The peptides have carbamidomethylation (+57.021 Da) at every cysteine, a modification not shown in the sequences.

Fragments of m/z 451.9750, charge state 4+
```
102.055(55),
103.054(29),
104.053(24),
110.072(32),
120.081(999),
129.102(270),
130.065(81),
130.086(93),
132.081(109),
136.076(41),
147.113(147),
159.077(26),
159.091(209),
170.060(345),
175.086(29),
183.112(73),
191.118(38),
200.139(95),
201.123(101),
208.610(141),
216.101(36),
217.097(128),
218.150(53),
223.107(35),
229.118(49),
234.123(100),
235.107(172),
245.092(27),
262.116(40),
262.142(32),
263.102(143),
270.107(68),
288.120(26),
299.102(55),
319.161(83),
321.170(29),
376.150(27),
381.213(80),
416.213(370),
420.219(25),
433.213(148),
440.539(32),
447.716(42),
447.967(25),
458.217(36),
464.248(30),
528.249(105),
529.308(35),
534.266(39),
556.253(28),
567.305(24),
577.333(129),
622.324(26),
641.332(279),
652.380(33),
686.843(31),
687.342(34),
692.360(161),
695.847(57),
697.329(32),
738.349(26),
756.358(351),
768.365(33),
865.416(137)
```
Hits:
* WEVEEMKESKLPGDK (90%)
Error: -0.2 ppm
Backbone bonds with an ion: 5 of 14
Protein match: Calnexin (CANX, P27824)
Protein positions: 104-118
Taxon: Homo sapiens
Stretches of unproven order: W1-V3, E4-L11
Annotation: {"147.113": "y1", "262.142": "y2", "319.161": "y3", "416.213": "y4", "208.610": "y4^2", "695.847": "y12^2", "129.102": "y1-H2O", "130.086": "y1-NH3", "622.324": "y11-H2O^2", "686.843": "y12-H2O^2", "447.716": "prec-NH3^4", "270.107": "internal PGD", "102.055": "immonium E", "104.053": "immonium M", "159.091": "immonium W", "447.967": "prec-NH3^4 isotope", "687.342": "y12-H2O^2 isotope"}

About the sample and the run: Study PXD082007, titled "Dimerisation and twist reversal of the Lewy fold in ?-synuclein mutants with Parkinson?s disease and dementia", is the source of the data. Species: Homo sapiens. Recorded for this sample: material: brain; extract: sarkosyl-insoluble fraction; clinical group: Parkinson's disease; method: label-free LC-MS/MS, Q Exactive Plus. The protease used was trypsin. The data were collected using HCD fragmentation.